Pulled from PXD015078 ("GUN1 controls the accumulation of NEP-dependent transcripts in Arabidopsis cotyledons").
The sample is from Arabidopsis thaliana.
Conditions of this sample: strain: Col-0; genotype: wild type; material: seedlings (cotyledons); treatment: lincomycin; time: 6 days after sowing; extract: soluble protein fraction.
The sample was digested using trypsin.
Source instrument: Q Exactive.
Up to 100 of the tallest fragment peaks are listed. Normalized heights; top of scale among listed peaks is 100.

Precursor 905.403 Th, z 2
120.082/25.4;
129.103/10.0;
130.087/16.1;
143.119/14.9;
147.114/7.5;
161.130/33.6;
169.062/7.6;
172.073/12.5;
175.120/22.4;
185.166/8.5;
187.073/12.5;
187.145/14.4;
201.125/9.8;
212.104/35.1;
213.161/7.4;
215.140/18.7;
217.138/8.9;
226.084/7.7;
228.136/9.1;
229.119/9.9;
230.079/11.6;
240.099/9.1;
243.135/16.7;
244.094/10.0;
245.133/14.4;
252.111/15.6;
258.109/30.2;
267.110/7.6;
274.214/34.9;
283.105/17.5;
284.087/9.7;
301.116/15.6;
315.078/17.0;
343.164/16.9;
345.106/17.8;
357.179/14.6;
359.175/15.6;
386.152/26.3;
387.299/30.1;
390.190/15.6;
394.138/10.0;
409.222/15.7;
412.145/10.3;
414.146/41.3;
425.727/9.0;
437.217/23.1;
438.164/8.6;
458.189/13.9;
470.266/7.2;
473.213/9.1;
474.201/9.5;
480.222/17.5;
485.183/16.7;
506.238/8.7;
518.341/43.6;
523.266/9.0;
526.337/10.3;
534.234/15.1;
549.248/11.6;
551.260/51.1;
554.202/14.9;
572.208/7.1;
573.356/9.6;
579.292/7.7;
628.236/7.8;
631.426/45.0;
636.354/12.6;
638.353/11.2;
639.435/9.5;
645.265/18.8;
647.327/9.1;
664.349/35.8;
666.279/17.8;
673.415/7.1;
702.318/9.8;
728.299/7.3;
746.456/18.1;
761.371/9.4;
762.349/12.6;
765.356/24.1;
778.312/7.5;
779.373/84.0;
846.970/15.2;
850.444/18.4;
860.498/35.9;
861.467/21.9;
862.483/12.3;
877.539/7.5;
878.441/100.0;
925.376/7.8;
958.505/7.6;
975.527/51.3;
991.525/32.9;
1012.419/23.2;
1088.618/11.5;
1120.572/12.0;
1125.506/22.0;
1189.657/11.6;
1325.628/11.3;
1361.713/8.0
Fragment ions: 175.12 y1 | 549.25 y4 | 778.31 y6 | 1012.42 y8 | 1125.51 y9 | 1325.63 y11 | 315.08 b3 | 414.15 b4 | 485.18 b5 | 554.20 b6-H2O | 386.15 a4 | 120.08 Imm-F
Best candidate: C[Carbamidomethyl]GN[Ammonia-loss]VASILSFNDNMER
How sure: 0.40
Competing matches: none close
Measured neutral mass: 1808.791 Da